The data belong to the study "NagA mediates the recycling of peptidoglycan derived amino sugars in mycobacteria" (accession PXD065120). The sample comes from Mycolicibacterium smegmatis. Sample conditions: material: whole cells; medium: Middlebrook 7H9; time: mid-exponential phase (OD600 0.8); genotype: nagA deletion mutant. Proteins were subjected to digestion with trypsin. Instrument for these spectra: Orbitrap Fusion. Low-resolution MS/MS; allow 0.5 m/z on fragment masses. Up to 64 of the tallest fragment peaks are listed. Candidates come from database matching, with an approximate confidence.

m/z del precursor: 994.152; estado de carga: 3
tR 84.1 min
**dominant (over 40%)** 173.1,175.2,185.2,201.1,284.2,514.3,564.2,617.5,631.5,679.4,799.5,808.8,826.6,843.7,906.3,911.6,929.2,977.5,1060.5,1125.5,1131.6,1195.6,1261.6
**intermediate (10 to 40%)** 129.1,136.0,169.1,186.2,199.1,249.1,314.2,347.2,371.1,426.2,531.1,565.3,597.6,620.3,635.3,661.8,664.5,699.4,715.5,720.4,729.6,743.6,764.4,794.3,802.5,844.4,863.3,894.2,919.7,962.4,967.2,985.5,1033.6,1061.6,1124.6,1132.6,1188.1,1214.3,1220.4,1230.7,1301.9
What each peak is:
175.2	y1 +R
564.2	y4 +IFE
679.4	y5 +D
977.5	y8 +ANL
1195.6	y10 +AM(ox)
1220.4	y23^2
201.1	b2 +TV
863.3	b8
1261.6	b12
631.5	b12^2
729.6	b14^2 +PV
808.8	b16^2 +SA
720.4	b14-H2O^2
173.1	a2
929.2	y17^2 or b19^2
1124.6	y9 or b11
136.0	immonium Y
565.3	y4 M+1
Plausible peptides: {"TVFGHGYTFGGHPVSAAVAM(ox)ANLDIFER": "confident"}
PTMs: oxidation on M20
Chemical formula: C135H198N36O39S
Calculated mass: 2979.4338 Da
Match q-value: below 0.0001
Residues whose order the peaks leave open: T1-V2, F3-H5, G6-T8, F9-H12, P13-V14, S15-A16, A17-V18, A19-M20, A21-L23, I25-E27